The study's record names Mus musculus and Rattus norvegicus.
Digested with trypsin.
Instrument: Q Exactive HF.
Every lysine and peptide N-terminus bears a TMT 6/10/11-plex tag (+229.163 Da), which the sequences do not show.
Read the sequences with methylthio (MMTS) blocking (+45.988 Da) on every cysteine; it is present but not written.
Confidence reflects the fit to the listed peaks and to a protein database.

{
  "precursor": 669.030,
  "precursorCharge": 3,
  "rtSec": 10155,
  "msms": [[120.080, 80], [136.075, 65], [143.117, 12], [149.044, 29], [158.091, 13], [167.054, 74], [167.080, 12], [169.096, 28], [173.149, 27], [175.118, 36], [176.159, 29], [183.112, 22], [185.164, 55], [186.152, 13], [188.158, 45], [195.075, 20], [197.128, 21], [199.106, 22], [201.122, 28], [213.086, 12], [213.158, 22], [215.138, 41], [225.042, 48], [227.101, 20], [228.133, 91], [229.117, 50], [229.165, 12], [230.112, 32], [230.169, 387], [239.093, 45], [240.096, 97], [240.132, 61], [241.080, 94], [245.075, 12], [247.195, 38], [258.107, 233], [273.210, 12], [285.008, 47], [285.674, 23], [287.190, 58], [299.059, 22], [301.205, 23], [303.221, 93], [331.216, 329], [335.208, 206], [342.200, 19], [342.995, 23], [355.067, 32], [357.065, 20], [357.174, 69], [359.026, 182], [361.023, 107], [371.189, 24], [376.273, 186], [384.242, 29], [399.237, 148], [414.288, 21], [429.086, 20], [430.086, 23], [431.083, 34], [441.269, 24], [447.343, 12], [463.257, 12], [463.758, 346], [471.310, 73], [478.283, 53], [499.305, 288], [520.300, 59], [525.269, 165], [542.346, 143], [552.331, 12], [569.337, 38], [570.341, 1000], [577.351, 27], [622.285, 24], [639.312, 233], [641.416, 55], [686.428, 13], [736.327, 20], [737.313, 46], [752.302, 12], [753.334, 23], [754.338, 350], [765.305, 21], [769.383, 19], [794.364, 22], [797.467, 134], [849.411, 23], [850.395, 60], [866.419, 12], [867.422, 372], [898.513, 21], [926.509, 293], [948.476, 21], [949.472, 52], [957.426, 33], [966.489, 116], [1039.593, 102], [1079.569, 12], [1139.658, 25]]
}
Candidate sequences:
#1 TPAAVQELVLDNCK (0.99)
Monoisotopic mass: 2004.0790 Da | Bond coverage: 11 of 13 | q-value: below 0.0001 | Organism: Rattus norvegicus | Observed mass: 2004.068 Da | Residues whose order the peaks leave open: P2-A3, V5-Q6
Fragment annotation:
m/z 169.096: PA internal
m/z 185.164: LV-CO internal
m/z 201.122: LD-CO internal
m/z 213.158: LV internal
m/z 228.133: VQ internal
m/z 229.117: LD internal
m/z 230.112: QE-CO internal
m/z 230.169: whole tag
m/z 240.096: QE-H2O internal
m/z 240.132: PAA internal
m/z 258.107: QE internal
m/z 303.221: a1
m/z 331.216: b1
m/z 342.200: ELV internal
m/z 357.174: VQE internal
m/z 371.189: QEL internal
m/z 376.273: y1
m/z 441.269: LVLD internal
m/z 471.310: a3
m/z 499.305: b3
m/z 525.269: y2
m/z 542.346: a4
m/z 552.331: b4-H2O
m/z 570.341: b4
m/z 622.285: y3-NH3
m/z 639.312: y3
m/z 736.327: y4-H2O
m/z 737.313: y4-NH3
m/z 754.338: y4
m/z 797.467: b6
m/z 849.411: y5-H2O
m/z 850.395: y5-NH3
m/z 867.422: y5
m/z 898.513: a7
m/z 926.509: b7
m/z 948.476: y6-H2O
m/z 966.489: y6
m/z 1039.593: b8
m/z 1079.569: y7